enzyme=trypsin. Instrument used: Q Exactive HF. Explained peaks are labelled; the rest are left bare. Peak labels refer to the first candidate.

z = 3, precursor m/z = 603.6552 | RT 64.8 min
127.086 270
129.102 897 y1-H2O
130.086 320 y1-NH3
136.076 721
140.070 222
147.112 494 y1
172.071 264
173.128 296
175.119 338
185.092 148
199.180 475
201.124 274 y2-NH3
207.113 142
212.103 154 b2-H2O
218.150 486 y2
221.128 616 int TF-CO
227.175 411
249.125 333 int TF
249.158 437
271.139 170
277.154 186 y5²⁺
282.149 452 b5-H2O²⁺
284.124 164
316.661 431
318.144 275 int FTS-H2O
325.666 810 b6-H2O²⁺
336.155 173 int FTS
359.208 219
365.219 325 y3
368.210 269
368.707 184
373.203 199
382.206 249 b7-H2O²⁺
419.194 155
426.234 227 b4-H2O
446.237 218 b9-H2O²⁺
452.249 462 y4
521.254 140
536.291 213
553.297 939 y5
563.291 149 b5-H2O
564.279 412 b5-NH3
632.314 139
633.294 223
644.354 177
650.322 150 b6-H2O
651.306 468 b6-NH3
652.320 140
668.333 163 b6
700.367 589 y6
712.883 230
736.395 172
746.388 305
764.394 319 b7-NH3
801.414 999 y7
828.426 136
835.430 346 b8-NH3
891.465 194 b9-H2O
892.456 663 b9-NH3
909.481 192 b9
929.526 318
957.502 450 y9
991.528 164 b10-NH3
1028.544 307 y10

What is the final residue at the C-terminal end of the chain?
Lysine, K.

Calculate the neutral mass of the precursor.
1807.944 Da, obtained as 3 × (m/z − 1.00728).

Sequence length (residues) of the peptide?
It has 17 residues.

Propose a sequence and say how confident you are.
QTTLHSLAGVTFTSFAK
Chance of being right: 99%

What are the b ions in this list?
b6 and b9.